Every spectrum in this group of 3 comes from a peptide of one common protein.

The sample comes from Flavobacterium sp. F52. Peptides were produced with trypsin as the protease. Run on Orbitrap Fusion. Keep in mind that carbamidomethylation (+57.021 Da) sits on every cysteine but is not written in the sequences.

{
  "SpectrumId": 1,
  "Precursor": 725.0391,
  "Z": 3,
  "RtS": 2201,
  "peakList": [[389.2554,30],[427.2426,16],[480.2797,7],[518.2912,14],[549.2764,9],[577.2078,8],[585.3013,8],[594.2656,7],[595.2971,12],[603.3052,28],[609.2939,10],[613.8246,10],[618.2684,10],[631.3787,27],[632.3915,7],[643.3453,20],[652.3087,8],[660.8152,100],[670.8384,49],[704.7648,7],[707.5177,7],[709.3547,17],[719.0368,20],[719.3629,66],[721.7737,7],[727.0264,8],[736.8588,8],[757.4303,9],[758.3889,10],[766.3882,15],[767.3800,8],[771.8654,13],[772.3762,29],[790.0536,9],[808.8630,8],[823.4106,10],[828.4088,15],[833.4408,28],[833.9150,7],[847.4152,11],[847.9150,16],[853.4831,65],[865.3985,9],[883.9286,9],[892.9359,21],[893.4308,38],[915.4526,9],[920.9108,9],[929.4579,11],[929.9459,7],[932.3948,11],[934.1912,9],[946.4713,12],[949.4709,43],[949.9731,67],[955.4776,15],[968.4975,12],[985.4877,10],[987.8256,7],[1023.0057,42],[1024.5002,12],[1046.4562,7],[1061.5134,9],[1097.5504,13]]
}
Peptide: KFIEISDDKEDPIYYLGK
Assignment confidence: 99%
Identified fragments: 480.28: y4, 643.35: y5, 853.48: y7, 427.24: y7^2+, 968.50: y8, 1097.55: y9, 549.28: y9^2+, 670.84: y11^2+, 771.87: y13^2+, 828.41: y14^2+, 892.94: y15^2+, 949.47: y16^2+, 1023.01: y17^2+, 389.26: b3, 518.29: b4, 631.38: b5, 833.44: b7, 603.31: b10^2+, 660.82: b11^2+, 847.42: b14^2+, 985.49: b16^2+, 883.93: y15-H2O^2+, 652.31: b11-NH3^2+, 719.04: parent-H2O^3+, 719.36: parent-NH3^3+, 847.92: b14^2+ isotope, 893.43: y15^2+ isotope, 949.97: y16^2+ isotope

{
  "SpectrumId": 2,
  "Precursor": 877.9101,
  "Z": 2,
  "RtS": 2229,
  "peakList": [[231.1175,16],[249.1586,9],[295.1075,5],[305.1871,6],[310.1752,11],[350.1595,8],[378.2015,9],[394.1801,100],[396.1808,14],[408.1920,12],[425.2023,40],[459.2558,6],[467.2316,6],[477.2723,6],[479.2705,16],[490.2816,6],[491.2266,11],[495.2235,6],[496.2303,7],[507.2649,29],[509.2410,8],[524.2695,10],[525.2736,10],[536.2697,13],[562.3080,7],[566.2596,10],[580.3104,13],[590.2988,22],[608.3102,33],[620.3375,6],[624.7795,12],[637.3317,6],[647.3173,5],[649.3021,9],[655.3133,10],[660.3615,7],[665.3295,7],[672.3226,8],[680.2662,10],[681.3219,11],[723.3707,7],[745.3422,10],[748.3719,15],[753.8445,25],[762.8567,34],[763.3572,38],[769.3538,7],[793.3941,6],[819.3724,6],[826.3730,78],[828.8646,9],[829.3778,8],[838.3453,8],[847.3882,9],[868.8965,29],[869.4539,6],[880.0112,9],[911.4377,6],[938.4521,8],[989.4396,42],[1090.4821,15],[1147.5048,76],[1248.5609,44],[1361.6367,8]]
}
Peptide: VMYLTGTYGNMVDYK
Assignment confidence: 99%
Identified fragments: 310.18: y2, 425.20: y3, 524.27: y4, 655.31: y5, 769.35: y6, 826.37: y7, 989.44: y8, 495.22: y8^2+, 1090.48: y9, 1147.50: y10, 1248.56: y11, 624.78: y11^2+, 1361.64: y12, 681.32: y12^2+, 762.86: y13^2+, 231.12: b2, 394.18: b3, 507.26: b4, 608.31: b5, 665.33: b6, 672.32: y12-H2O^2+, 753.84: y13-H2O^2+, 819.37: y14-H2O^2+, 590.30: b5-H2O, 647.32: b6-H2O, 748.37: b7-H2O, 911.44: b8-H2O, 479.27: a4, 868.90: parent-H2O^2+, 378.20: int. YLT, 408.19: int. MYL, 509.24: int. MYLT, 763.36: y13^2+ isotope

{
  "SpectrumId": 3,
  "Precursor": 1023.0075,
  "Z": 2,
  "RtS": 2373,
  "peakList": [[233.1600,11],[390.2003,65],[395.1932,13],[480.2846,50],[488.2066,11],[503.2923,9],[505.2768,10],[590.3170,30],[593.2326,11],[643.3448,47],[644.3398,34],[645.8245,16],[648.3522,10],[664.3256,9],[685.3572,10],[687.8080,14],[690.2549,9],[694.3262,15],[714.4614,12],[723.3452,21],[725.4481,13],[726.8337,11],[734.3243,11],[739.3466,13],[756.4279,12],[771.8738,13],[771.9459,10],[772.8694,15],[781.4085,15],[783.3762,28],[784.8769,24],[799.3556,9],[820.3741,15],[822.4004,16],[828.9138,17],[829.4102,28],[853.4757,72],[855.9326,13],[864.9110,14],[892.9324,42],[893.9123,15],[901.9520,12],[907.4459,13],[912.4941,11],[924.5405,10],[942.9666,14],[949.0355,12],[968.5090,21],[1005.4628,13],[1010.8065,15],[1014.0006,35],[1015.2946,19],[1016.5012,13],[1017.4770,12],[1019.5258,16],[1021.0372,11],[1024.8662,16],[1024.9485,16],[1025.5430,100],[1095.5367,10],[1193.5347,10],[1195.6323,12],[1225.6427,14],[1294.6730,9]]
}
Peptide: FIEISDDKEDPIYYLGK
Assignment confidence: 99%
Identified fragments: 480.28: y4, 643.34: y5, 756.43: y6, 853.48: y7, 968.51: y8, 1225.64: y10, 771.87: y13^2+, 892.93: y15^2+, 390.20: b3, 503.29: b4, 590.32: b5, 820.37: b7, 783.38: b13^2+, 864.91: b14^2+, 1014.00: parent-H2O^2+

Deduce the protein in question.
Outer membrane protein assembly factor BamB (bamB_2, A0AAC9CZW7, Flavobacterium anhuiense).

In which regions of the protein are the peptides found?
KFIEISDDKEDPIYYLGK (346-363), FIEISDDKEDPIYYLGK (347-363), VMYLTGTYGNMVDYK (368-382).

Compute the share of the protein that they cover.
33/632 residues (5%).